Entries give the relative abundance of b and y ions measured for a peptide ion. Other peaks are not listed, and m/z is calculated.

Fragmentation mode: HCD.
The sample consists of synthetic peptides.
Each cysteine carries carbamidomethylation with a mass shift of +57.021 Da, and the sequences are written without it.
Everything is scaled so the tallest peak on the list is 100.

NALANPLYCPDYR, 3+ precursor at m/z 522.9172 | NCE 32
175.119 100 y1
186.087 34 b2
275.635 7 y4²⁺
299.171 42 b3
338.182 92 y2
370.208 23 b4
484.251 52 b5
542.250 4 y8²⁺
550.262 61 y4
581.304 39 b6
710.293 32 y5
873.356 77 y6
986.440 4 y7
1083.493 4 y8

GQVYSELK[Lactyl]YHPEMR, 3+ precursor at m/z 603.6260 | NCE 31
175.119 20 y1
186.087 100 b2
285.156 15 b3
306.159 18 y2
416.692 1 y6²⁺
448.219 3 b4
489.251 2 b8²⁺
516.750 6 y7²⁺
532.255 44 y4
535.251 1 b5
570.782 2 b9²⁺
573.292 14 y8²⁺
637.814 4 y9²⁺
639.312 1 b10²⁺
669.314 23 y5
681.330 28 y10²⁺
752.359 3 b12²⁺
762.861 25 y11²⁺
777.378 2 b7
812.395 12 y12²⁺
817.880 1 b13²⁺
832.377 29 y6
1032.493 11 y7
1145.577 7 y8
1274.620 2 y9
1361.652 3 y10

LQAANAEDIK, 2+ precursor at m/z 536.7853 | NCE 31
147.113 19 y1
242.150 58 b2
260.197 26 y2
313.187 12 b3
375.224 12 y3
380.695 1 y7²⁺
384.224 1 b4
416.214 2 y8²⁺
480.243 4 y9²⁺
498.267 1 b5
504.266 7 y4
569.304 1 b6
575.304 9 y5
689.346 14 y6
760.384 29 y7
831.421 100 y8
959.479 6 y9

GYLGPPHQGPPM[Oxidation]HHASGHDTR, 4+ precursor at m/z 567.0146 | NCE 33
175.119 6 y1
221.092 49 b2
276.167 100 y2
334.176 7 b3
440.705 20 y8²⁺
560.918 10 y15³⁺
560.928 10 b16³⁺
585.274 6 y5
593.269 6 y16³⁺
625.620 36 y17³⁺
625.622 36 b18³⁺
631.278 6 y11²⁺
644.627 34 y18³⁺
672.306 19 y6
679.805 10 y12²⁺
682.322 17 y19³⁺
708.315 19 y13²⁺
722.362 5 b7
743.343 39 y7
797.373 8 b15²⁺
840.874 6 y15²⁺
880.402 15 y8
889.400 25 y16²⁺
1017.461 5 y9

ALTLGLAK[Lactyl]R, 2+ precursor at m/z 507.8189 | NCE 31
175.119 30 y1
185.128 31 b2
286.176 20 b3
308.692 2 y5²⁺
365.235 3 y6²⁺
375.235 6 y2
399.260 2 b4
446.272 22 y3
559.356 17 y4
569.366 1 b6
616.378 100 y5
729.462 26 y6
830.509 34 y7
840.519 1 b8

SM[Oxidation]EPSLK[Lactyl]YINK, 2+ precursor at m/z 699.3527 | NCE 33
147.113 15 y1
235.075 85 b2
261.156 38 y2
364.117 29 b3
369.213 3 y5²⁺
374.240 16 y3
425.755 1 y6²⁺
517.798 11 y8²⁺
537.303 35 y4
548.202 2 b5
661.286 4 b6
737.419 27 y5
850.503 12 y6
861.402 2 b7
937.535 16 y7
1024.466 2 b8
1034.588 100 y8
1163.631 25 y9

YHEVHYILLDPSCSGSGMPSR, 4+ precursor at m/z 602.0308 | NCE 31
175.119 95 y1
180.106 9 y3²⁺
277.126 4 b6³⁺
301.130 30 b2
333.653 2 b5²⁺
359.204 77 y3
415.185 38 b6²⁺
469.695 4 y9²⁺
471.727 13 b7²⁺
490.244 24 y4
547.266 39 y5
561.737 5 y11²⁺
584.811 30 b9²⁺
591.275 6 b15³⁺
634.298 33 y6
642.325 100 b10²⁺
666.299 17 b5
690.851 3 b11²⁺
691.319 66 y7
702.331 3 y19³⁺
734.367 7 b12²⁺
778.351 34 y8
829.363 26 b6
870.408 3 y16²⁺
938.382 1 y9
942.447 24 b7
958.436 3 b17²⁺
1025.414 1 y10
1055.531 26 b8
1168.615 8 b9
1283.642 3 b10

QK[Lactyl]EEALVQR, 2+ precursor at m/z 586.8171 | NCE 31
175.119 100 y1
303.178 8 y2
329.182 7 b2
358.208 6 y6²⁺
402.246 7 y3
458.225 4 b3
515.330 6 y4
522.788 2 y8²⁺
658.304 1 b5
715.410 10 y6
844.452 20 y7
1044.568 3 y8

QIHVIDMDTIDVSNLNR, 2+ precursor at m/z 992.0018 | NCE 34
175.119 37 y1
242.150 4 b2
289.162 7 y2
379.209 100 b3
402.246 4 y3
478.277 20 b4
516.289 4 y4
591.361 6 b5
603.321 18 y5
702.389 63 y6
706.388 4 b6
734.361 3 b13²⁺
817.416 15 y7
930.500 9 y8
1031.548 38 y9
1146.575 18 y10
1277.615 31 y11
1392.642 38 y12
1505.726 41 y13
1581.758 5 b14
1604.795 10 y14

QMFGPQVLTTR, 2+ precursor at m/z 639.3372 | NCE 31
175.119 100 y1
260.106 26 b2
295.187 3 y5²⁺
359.216 4 y6²⁺
377.214 23 y3
407.175 25 b3
407.743 47 y7²⁺
464.196 1 b4
490.298 38 y4
509.788 15 y9²⁺
589.367 26 y5
717.425 16 y6
788.376 82 b7
814.478 40 y7
871.500 99 y8
1018.568 74 y9
1149.609 2 y10

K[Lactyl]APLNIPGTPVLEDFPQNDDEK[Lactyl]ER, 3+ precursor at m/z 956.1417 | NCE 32
175.119 19 y1
304.162 12 y2
369.213 7 b3
432.253 2 b8²⁺
482.297 9 b4
504.278 16 y3
531.303 5 b10²⁺
553.241 8 y8²⁺
596.340 3 b5
601.768 73 y9²⁺
633.320 8 y4
675.302 9 y10²⁺
709.424 82 b6
748.347 9 y5
806.477 1 b7
863.374 12 y6
863.499 3 b8
951.939 16 y15²⁺
964.546 25 b9
977.417 31 y7
1002.525 3 b18²⁺
1079.500 2 y18²⁺
1105.476 14 y8
1136.042 2 y19²⁺
1160.667 9 b11
1202.528 100 y9
1249.606 1 y21²⁺
1349.597 14 y10
1464.624 12 y11
1517.821 1 b14
1664.889 3 b15
1706.750 5 y13

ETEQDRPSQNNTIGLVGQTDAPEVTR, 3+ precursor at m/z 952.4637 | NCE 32
175.119 6 y1
231.098 4 b2
276.167 9 y2
301.169 4 y5²⁺
360.140 3 b3
375.235 8 y3
488.199 1 b4
508.754 1 y9²⁺
536.239 1 b9²⁺
537.265 1 y10²⁺
586.799 3 y11²⁺
593.260 1 b10²⁺
601.330 31 y5
603.226 2 b5
643.341 1 y12²⁺
650.282 6 b11²⁺
671.852 1 y13²⁺
672.367 44 y6
700.805 27 b12²⁺
728.394 1 y14²⁺
757.348 7 b13²⁺
759.327 16 b6
778.918 1 y15²⁺
785.858 17 b14²⁺
787.394 27 y7
842.400 7 b15²⁺
856.380 1 b7
888.442 34 y8
891.935 1 b16²⁺
920.445 1 b17²⁺
943.412 6 b8
984.474 1 b18²⁺
1000.506 1 y19²⁺
1016.501 18 y9
1071.470 6 b9
1073.522 100 y10
1127.083 1 y21²⁺
1172.591 34 y11
1184.596 1 y22²⁺
1185.513 7 b10
1248.625 1 y23²⁺
1285.675 4 y12
1299.556 5 b11
1313.147 1 y24²⁺
1342.696 28 y13
1400.604 4 b12
1455.780 4 y14
1513.688 10 b13
1556.828 1 y15
1570.709 4 b14
1683.793 3 b15
1782.862 2 b16
1839.883 1 b17

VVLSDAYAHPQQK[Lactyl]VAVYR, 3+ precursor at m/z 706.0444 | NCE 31
175.119 19 y1
199.144 100 b2
312.228 9 b3
338.182 7 y2
399.260 6 b4
437.251 7 y3
508.288 9 y4
514.287 1 b5
580.825 13 y9²⁺
607.356 4 y5
649.354 24 y10²⁺
684.873 15 y11²⁺
766.404 11 y12²⁺
801.923 24 y13²⁺
807.472 7 y6
819.425 2 b8
859.436 27 y14²⁺
889.975 1 b16²⁺
902.952 47 y15²⁺
935.531 3 y7
959.495 81 y16²⁺
1009.029 3 y17²⁺
1063.589 3 y8
1160.642 79 y9
1181.595 1 b11
1297.701 13 y10
1368.738 6 y11
1531.802 1 y12

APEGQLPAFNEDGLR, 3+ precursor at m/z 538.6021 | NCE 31
169.097 25 b2
175.119 65 y1
288.203 15 y2
295.151 7 y5²⁺
298.140 12 b3
345.224 73 y3
352.172 19 y6²⁺
355.161 10 b4
460.251 58 y4
483.220 40 b5
509.751 6 y9²⁺
589.294 53 y5
596.304 100 b6
630.323 3 y11²⁺
693.357 3 b7
703.337 68 y6
764.394 42 b8
850.405 71 y7
911.462 23 b9
921.442 15 y8
1018.495 11 y9
1025.505 2 b10
1326.596 2 b13